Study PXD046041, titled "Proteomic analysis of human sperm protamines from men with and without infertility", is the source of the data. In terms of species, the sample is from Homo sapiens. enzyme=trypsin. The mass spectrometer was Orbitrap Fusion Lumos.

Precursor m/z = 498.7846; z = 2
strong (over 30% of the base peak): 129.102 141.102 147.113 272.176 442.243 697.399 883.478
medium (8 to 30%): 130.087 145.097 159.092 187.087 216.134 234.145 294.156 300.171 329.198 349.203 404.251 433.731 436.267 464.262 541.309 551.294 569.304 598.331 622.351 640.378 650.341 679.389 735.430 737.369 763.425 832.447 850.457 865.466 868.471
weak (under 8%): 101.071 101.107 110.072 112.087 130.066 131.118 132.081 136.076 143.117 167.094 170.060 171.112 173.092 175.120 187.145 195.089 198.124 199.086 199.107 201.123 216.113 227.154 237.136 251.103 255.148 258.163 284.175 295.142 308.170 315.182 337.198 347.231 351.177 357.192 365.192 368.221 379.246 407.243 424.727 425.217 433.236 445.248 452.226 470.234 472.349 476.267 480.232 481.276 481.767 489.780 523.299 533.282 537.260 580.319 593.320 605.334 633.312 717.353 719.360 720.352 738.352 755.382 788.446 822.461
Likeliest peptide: LWVH[Carbamidomethyl]GLSK
Certainty: likely
Identified fragments: 101.11: immonium K | 110.07: immonium H | 129.10: y1-H2O | 130.09: y1-NH3 | 143.12: int GL-CO | 147.11: y1 | 159.09: immonium W | 171.11: int GL | 201.12: int LS | 216.13: y2-H2O | 234.15: y2 | 272.18: a2 | 294.16: int VH[Carbamidomethyl] | 300.17: b2 | 347.23: y3 | 349.20: y6++ | 351.18: int VH[Carbamidomethyl]G | 365.19: int H[Carbamidomethyl]GL | 404.25: y4 | 433.24: y7-H2O++ | 433.73: y7-NH3++ | 442.24: y7++ | 452.23: int H[Carbamidomethyl]GLS | 464.26: int VH[Carbamidomethyl]GL | 480.23: int WVH[Carbamidomethyl] | 489.78: prec-H2O++ | 537.26: int WVH[Carbamidomethyl]G | 580.32: y5-H2O | 593.32: b4 | 598.33: y5 | 650.34: b5 | 679.39: y6-H2O | 697.40: y6 | 735.43: a6 | 763.43: b6 | 822.46: a7 | 832.45: b7-H2O | 850.46: b7 | 865.47: y7-H2O | 883.48: y7